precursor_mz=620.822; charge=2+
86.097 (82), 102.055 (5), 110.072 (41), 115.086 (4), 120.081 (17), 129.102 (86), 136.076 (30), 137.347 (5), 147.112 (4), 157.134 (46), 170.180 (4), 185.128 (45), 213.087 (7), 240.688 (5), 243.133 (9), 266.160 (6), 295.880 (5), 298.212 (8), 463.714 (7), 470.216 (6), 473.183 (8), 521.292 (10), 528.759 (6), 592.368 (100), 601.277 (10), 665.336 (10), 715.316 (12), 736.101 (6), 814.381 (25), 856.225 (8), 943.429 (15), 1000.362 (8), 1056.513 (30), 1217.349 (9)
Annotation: 473.183 = y4, 601.277 = y5 +K, 715.316 = y6 +N, 814.381 = y7 +V, 943.429 = y8 +E, 1056.513 = y9 +L, 528.759 = y9^2, 185.128 = b2 +AL, 298.212 = b3 +L, 157.134 = a2, 243.133 = LE internal, 86.097 = imm. L/I, 102.055 = imm. E, 110.072 = imm. H
Possible peptides:
#1 ALLEVNKGHEM (firm, 99%)
Matched intensity: 50%
Backbone bonds with an ion: 6 of 10
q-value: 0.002
From protein: Mesothelin (MSLN, Q13421)
Position in protein: 397-407

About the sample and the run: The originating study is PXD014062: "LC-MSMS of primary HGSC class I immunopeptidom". Derived from Homo sapiens. The sample: material: ovarian tumor tissue; clinical group: high-grade serous ovarian carcinoma; extract: MHC class I immunoprecipitated peptides (W6/32). Proteolytic digestion was not part of the sample preparation. These spectra were measured on Q Exactive HF.